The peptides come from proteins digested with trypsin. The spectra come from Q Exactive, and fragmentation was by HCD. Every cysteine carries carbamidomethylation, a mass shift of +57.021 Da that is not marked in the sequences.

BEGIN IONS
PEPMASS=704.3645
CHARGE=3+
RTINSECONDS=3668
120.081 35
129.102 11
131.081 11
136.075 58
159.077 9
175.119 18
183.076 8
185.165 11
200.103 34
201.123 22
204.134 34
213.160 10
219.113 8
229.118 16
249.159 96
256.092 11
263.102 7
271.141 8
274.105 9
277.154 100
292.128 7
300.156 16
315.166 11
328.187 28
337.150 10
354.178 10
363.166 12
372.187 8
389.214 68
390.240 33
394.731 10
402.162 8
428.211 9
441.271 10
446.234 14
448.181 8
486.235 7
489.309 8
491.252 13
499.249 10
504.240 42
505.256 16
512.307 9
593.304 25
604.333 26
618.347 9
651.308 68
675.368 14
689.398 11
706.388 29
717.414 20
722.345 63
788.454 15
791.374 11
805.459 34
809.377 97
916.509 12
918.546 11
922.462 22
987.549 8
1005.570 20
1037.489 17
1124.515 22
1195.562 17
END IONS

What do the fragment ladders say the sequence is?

A neutral mass of 2110.072 Da follows from the precursor at m/z 704.3645 with charge 3+.

Series: y; read from: C-terminus; start: water plus a proton (19.018):
y2 204.134: +185.116 = tentatively G + K, order unknown
y4 389.214: +185.080 = tentatively A + N, or G + Q, order unknown
y5 504.240: +115.026 = D
y6 651.308: +147.068 = F
y7 722.345: +71.037 = A
y8 809.377: +87.032 = S
y9 922.462: +113.085 = L/I
y10 1037.489: +115.027 = D
y11 1124.515: +87.026 = S
y12 1195.562: +71.047 = A
From the last y ion up to MH+: 915.52 = a gap, not read here

Here is the b series, read from the N-terminus and starting from a proton (1.007):
b2 277.154: +276.147 = tentatively L/I + Y, order unknown
b3 390.240: +113.086 = L/I
b4 489.309: +99.069 = V
b5 604.333: +115.024 = D
b6 717.414: +113.081 = L/I
b7 788.454: +71.040 = A
b8 916.509: +128.055 = Q
b9 987.549: +71.040 = A

Result: {276.147}LVDLAQASDLSAFD{185.080}{185.116}, incomplete where a mass is shown. Mass does not tell L from I, so L stands for either.

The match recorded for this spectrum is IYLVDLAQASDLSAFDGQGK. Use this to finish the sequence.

276.147 = IY (calculated 276.147)
185.080 = GQ (calculated 185.080)
185.116 = GK (calculated 185.116)
Whole peptide: calculated 2110.058 Da, measured 2110.072.

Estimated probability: 0.99
Fragment ions: y(2) at 204.134, y(4) at 389.214, y(5) at 504.240, y(6) at 651.308, y(7) at 722.345, y(8) at 809.377, y(9) at 922.462, y(10) at 1037.489, y(11) at 1124.515, y(12) at 1195.562, b(2) at 277.154, b(3) at 390.240, b(4) at 489.309, b(5) at 604.333, b(6) at 717.414, b(7) at 788.454, b(8) at 916.509, b(9) at 987.549, y(1)-H2O at 129.102, y(3)-NH3 at 315.166, y(4)-NH3 at 372.187, y(5)-H2O at 486.235, y(8)-H2O at 791.374, a(2) at 249.159, AS-CO internal at 131.081, AS internal at 159.077, LV-CO internal at 185.165, AQ internal at 200.103, LS internal at 201.123, LV internal at 213.160, AF internal at 219.113, DL internal at 229.118, ASD-H2O internal at 256.092, FD internal at 263.102, AQA internal at 271.141, ASD internal at 274.105, DLA internal at 300.156, LVD internal at 328.187, QASD internal at 402.162, DLAQ internal at 428.211, LVDL internal at 441.271, FDGQ internal at 448.181, YLVD internal at 491.252, F immonium at 120.081, Y immonium at 136.075